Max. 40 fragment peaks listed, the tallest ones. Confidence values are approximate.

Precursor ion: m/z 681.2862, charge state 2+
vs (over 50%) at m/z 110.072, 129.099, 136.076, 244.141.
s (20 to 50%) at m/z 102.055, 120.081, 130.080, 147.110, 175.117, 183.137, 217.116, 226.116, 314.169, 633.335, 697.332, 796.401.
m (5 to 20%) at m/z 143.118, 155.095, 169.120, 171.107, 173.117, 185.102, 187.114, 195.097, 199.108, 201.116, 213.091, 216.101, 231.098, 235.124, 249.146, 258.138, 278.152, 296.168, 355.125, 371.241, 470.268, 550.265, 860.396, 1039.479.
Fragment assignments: 175.12 y1 +R | 550.27 y4 +DM[Oxidation]L | 697.33 y5 +F | 860.40 y6 +Y | 371.24 y3-CH4SO | 633.34 y5-CH4SO | 796.40 y6-CH4SO | 1039.48 y8-CH4SO | 355.13 b3-H2O | 102.06 a1 | 231.10 a2 | 120.08 immonium F | 136.08 immonium Y
Leading candidate: EENEYFDM[Oxidation]LR
P(correct): 0.90
Alternatives: n/a
PTMs: oxidation on M8
Molecular formula: C58H84N14O22S
Share of listed intensity explained: 32%
Cleavages seen: 4 of 9
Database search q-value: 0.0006
Residues whose order the peaks leave open: E1-E4, D7-L9

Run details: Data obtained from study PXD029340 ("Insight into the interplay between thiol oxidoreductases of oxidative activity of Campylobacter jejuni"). The specimen is from Campylobacter jejuni subsp. jejuni 81116. Sample conditions: strain: 81116; genome: CP000814; material: cells; extract: periplasmic proteins (osmotic shock, TCA precipitation); medium: BHI with 5% fetal bovine serum; time: 16-18 h; setting: microaerobic, 37 °C. Proteins were proteolysed with trypsin. The mass spectrometer used for acquisition was Q Exactive.